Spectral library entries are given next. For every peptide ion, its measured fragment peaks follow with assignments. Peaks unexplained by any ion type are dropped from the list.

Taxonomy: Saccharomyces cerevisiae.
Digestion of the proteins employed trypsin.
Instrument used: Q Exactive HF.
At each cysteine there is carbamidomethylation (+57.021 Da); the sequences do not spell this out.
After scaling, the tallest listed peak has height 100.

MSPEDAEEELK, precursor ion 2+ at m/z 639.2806
129.102; 100 y_1-H2O+
147.113; 87 y_1+
342.130; 74 int. PED
833.390; 68 y_7+
191.085; 60 a_2+
962.430; 50 y_8+
260.197; 49 y_2+
104.053; 42 immonium M
102.056; 33 immonium E
413.169; 17 int. PEDA
371.228; 16 y_3-H2O+
718.361; 15 y_6+
530.249; 15 y_9++
389.239; 14 y_3+
944.415; 13 y_8-H2O+
316.114; 12 int. EDA
388.136; 12 int. EEE
445.156; 11 int. EDAE
518.283; 11 y_4+
542.212; 9 int. PEDAE
370.124; 8 int. EEE-H2O
Est. probability: 99%

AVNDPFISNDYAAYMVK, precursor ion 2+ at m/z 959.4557
143.118; 100 a_2+
171.113; 55 b_2+
350.134; 53 int. DYA
540.284; 42 y_4+
136.076; 40 immonium Y
147.113; 36 y_1+
1162.529; 30 y_10+ iso1
1161.521; 29 y_10+
377.222; 29 y_3+
360.155; 27 int. DPF
611.323; 25 y_5+
317.109; 24 int. SND
400.183; 23 b_4+
845.420; 22 y_7+
358.211; 20 int. PFI
285.156; 20 b_3+
682.359; 12 y_6+
306.144; 12 int. YAA
383.154; 9 b_4-NH3+
382.173; 9 b_4-H2O+
421.172; 8 int. DYAA
445.245; 8 int. PFIS
393.141; 7 int. NDY
1074.492; 6 y_9+
480.172; 6 int. SNDY
Est. probability: 99%